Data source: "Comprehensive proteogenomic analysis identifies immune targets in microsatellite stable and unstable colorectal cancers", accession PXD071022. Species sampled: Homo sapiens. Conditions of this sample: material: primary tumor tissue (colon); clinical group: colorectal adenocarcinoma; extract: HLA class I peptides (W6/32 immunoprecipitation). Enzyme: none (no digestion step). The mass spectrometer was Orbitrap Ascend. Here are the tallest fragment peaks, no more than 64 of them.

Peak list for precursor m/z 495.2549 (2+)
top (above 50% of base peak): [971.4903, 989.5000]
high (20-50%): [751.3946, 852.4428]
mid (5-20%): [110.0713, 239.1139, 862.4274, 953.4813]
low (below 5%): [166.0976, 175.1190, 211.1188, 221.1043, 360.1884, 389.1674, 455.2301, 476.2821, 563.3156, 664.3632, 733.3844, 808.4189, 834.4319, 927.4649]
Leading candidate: HTSTSVTTR (confidence 99%)
Formula: C39H68N14O16
Theoretical neutral mass: 988.4938 Da
Precursor mass error: +1.5 ppm
Share of listed intensity explained: 57%
Bonds covered: 6 of 8
Organism: Homo sapiens
Observed mass: 988.495 Da
Peak labels:
- 110.0713: Imm-H
- 175.1190: y1
- 211.1188: a2
- 221.1043: b2-18
- 239.1139: b2
- 360.1884: y3-17
- 476.2821: y4
- 563.3156: y5
- 664.3632: y6
- 733.3844: y7-18
- 751.3946: y7
- 834.4319: y8-18
- 852.4428: y8
- 989.5000: p